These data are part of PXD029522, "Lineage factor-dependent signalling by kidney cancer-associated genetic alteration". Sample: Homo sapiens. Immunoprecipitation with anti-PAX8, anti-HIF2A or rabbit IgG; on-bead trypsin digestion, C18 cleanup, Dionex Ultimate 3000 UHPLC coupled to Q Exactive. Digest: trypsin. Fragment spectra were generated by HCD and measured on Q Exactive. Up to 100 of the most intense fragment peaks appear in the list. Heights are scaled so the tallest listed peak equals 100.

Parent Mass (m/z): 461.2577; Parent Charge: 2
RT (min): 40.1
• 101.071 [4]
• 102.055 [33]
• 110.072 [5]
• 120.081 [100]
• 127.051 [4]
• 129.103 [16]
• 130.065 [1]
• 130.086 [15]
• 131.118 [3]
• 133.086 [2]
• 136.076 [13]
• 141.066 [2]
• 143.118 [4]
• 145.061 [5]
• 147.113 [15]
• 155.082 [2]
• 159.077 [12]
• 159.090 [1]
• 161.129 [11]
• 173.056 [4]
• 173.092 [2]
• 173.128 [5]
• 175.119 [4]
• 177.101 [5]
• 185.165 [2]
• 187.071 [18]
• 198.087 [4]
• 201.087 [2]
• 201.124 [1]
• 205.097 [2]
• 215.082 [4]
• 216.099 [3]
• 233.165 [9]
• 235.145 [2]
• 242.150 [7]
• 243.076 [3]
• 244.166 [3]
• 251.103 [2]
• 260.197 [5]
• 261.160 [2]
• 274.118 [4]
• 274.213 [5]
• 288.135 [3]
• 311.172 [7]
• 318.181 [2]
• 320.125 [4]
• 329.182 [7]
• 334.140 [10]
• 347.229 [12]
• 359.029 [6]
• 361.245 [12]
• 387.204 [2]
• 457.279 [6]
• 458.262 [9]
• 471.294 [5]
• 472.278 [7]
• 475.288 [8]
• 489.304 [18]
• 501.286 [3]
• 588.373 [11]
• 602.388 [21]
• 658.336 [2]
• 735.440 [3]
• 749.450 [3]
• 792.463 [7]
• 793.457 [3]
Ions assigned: 147.113: y1, 361.245: y3, 475.288: y4, 588.373: y5, 735.440: y6, 187.071: b2, 334.140: b3, 129.103: y1-H2O, 130.086: y1-NH3, 457.279: y4-H2O, 458.262: y4-NH3, 159.077: a2, 233.165: internal-FL-CO, 261.160: internal-FL, 311.172: internal-NLT-H2O, 329.182: internal-NLT, 120.081: imm(F)
Interpretation: DAFLNLTK
Confidence in the match: good, 95%
Other contenders: none
Modified residues: none
Formula: C42H68N10O13
Theoretical neutral mass: 920.4967 Da
Error: +4.5 ppm
Cleavages seen: 5 of 7
Measured neutral mass: 920.501 Da